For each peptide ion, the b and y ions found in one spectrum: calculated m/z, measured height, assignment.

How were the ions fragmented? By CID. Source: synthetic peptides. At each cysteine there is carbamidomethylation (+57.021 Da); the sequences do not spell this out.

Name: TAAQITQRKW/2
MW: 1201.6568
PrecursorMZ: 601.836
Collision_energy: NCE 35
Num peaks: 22
173.092 5 b2
205.097 2 y1
244.129 11 b3
333.192 6 y2
372.188 18 b4
416.245 4 y6^2+
435.743 2 b8^2+
480.275 19 y7^2+
485.272 16 b5
489.293 18 y3
515.793 100 y8^2+
551.312 17 y9^2+
586.320 3 b6
617.352 20 y4
714.378 2 b7
718.399 93 y5
831.484 55 y6
870.479 19 b8
959.542 13 y7
998.574 11 b9
1030.579 11 y8
1101.616 1 y9

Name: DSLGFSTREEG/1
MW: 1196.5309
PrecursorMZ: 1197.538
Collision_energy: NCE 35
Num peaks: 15
334.124 1 y3
373.172 1 b4
490.226 1 y4
520.240 1 b5
591.273 1 y5
607.272 1 b6
678.305 1 y6
708.320 1 b7
825.374 1 y7
864.421 3 b8
882.395 2 y8
993.464 3 b9
995.479 2 y9
1082.511 100 y10
1122.506 13 b10

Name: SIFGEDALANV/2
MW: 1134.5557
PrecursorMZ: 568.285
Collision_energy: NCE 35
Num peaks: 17
201.123 12 b2
232.129 41 y2
303.166 43 y3
348.192 13 b3
405.213 2 b4
416.250 33 y4
487.287 19 y5
534.256 100 b5
602.314 89 y6
649.283 12 b6
720.320 25 b7
731.357 3 y7
788.378 25 y8
833.404 80 b8
904.441 59 b9
935.447 43 y9
1018.484 45 b10

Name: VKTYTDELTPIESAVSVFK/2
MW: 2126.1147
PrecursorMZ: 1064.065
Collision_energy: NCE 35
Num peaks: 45
329.218 1 b3
393.250 2 y3
480.282 13 y4
490.277 1 y9^2+
492.282 3 b4
526.269 1 b9^2+
579.350 5 y5
589.327 1 y11^2+
593.329 3 b5
631.337 1 b11^2+
650.387 4 y6
708.356 13 b6
710.390 1 y13^2+
737.419 12 y7
739.375 1 b13^2+
774.893 1 b14^2+
818.427 1 y15^2+
824.427 4 b15^2+
837.399 8 b7
866.462 11 y8
867.943 4 b16^2+
899.959 2 y16^2+
917.478 2 b17^2+
950.483 35 b8
979.546 4 y9
991.012 2 b18^2+
1014.530 7 y18^2+
1051.531 43 b9
1076.599 100 y10
1148.583 1 b10
1177.646 83 y11
1261.667 6 b11
1290.730 28 y12
1390.710 7 b12
1419.773 28 y13
1477.742 3 b13
1534.800 16 y14
1548.779 3 b14
1635.848 18 y15
1647.848 8 b15
1734.880 3 b16
1798.911 9 y16
1833.948 7 b17
1899.959 9 y17
1981.016 1 b18

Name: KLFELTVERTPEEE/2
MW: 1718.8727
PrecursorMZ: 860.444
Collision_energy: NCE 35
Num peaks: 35
242.186 1 b2
277.103 5 y2
389.255 4 b3
406.146 1 y3
416.252 1 b7^2+
445.199 1 y7^2+
503.198 32 y4
518.297 7 b4
545.257 1 y9^2+
558.824 1 b9^2+
604.246 22 y5
609.348 2 b10^2+
631.381 20 b5
657.874 5 b11^2+
666.320 3 y11^2+
722.396 42 b12^2+
732.429 12 b6
739.854 1 y12^2+
760.347 49 y6
786.917 100 b13^2+
796.396 9 y13^2+
831.497 26 b7
889.390 60 y7
960.540 21 b8
988.458 47 y8
1089.506 86 y9
1116.641 27 b9
1202.590 44 y10
1217.689 54 b10
1314.742 3 b11
1331.633 22 y11
1443.784 4 b12
1478.701 31 y12
1572.827 1 b13
1591.785 14 y13

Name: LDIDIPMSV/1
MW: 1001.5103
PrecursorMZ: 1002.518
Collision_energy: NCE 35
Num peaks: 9
342.202 2 b3
433.212 100 y4
457.229 8 b4
546.296 6 y5
570.313 25 b5
667.366 2 b6
774.407 3 y7
798.407 6 b7
885.439 42 b8

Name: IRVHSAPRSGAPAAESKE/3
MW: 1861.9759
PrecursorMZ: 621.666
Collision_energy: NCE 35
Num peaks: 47
185.134 1 b3^2+
270.192 1 b2
276.155 4 y2
282.137 1 y5^2+
297.180 1 b5^2+
332.698 1 b6^2+
363.187 11 y3
366.182 1 y7^2+
369.261 1 b3
381.224 1 b7^2+
430.211 1 y9^2+
459.275 2 b8^2+
473.727 1 y10^2+
492.230 1 y4
502.791 1 b9^2+
506.320 1 b4
531.302 1 b10^2+
551.778 1 y11^2+
563.267 2 y5
566.820 18 b11^2+
593.352 1 b5
600.304 1 y12^2+
615.347 1 b12^2+
634.304 1 y6
635.823 1 y13^2+
650.865 13 b13^2+
664.389 3 b6
686.384 40 b14^2+
731.357 2 y7
747.868 2 y15^2+
750.905 100 b15^2+
761.442 1 b7
794.421 53 b16^2+
797.403 4 y16^2+
858.469 23 b17^2+
859.416 8 y9
875.453 1 y17^2+
917.543 1 b8
946.448 1 y10
1004.575 1 b9
1061.596 1 b10
1102.549 1 y11
1132.633 1 b11
1199.601 1 y12
1270.639 1 y13
1300.723 1 b13
1357.671 1 y14

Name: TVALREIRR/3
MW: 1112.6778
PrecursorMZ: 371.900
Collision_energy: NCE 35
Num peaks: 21
166.114 1 y2^2+
175.119 17 y1
201.123 9 b2
222.656 85 y3^2+
271.176 1 b5^2+
272.160 2 b3
287.177 1 y4^2+
331.220 1 y2
335.698 1 b6^2+
365.228 1 y5^2+
385.245 1 b4
392.240 1 b7^2+
421.770 5 y6^2+
444.304 1 y3
457.288 100 y7^2+
470.290 6 b8^2+
506.822 14 y8^2+
541.346 1 b5
573.347 1 y4
670.388 25 b6
783.472 1 b7

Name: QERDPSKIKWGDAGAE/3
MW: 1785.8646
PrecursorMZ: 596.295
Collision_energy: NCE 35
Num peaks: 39
219.098 3 y2
258.108 1 b2
265.122 1 b4^2+
276.119 3 y3
347.156 3 y4
357.164 2 b6^2+
414.210 2 b3
417.193 1 y8^2+
421.212 3 b7^2+
462.183 2 y5
473.735 4 y9^2+
477.754 7 b8^2+
519.205 8 y6
529.237 65 b4
541.801 37 b9^2+
581.299 12 y11^2+
626.289 5 b5
629.825 100 y12^2+
634.841 2 b10^2+
663.352 3 b11^2+
687.338 3 y13^2+
705.284 8 y7
713.321 10 b6
720.865 8 b12^2+
756.384 14 b13^2+
765.389 5 y14^2+
784.894 14 b14^2+
820.413 60 b15^2+
829.910 5 y15^2+
833.379 7 y8
841.416 3 b7
946.463 6 y9
954.500 1 b8
1074.558 1 y10
1082.595 1 b9
1161.590 1 y11
1258.643 1 y12
1325.696 1 b11
1373.670 1 y13

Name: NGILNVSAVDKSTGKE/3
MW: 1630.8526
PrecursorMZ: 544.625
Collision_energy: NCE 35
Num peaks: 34
167.092 1 y3^2+
172.072 3 b2
261.132 1 y5^2+
276.155 1 y2
285.156 23 b3
325.179 2 y6^2+
333.177 1 y3
382.693 1 y7^2+
398.240 4 b4
432.227 2 y8^2+
434.225 1 y4
511.262 12 y10^2+
512.283 4 b5
521.257 4 y5
556.309 1 b11^2+
560.796 7 y11^2+
611.351 1 b6
617.817 23 y12^2+
649.352 1 y6
650.349 2 b13^2+
674.359 100 y13^2+
698.383 1 b7
730.901 22 y14^2+
742.907 10 b15^2+
759.412 10 y15^2+
764.378 19 y7
769.420 1 b8
863.447 1 y8
868.489 1 b9
934.484 1 y9
983.516 1 b10
1021.516 1 y10
1120.584 1 y11
1299.690 1 b13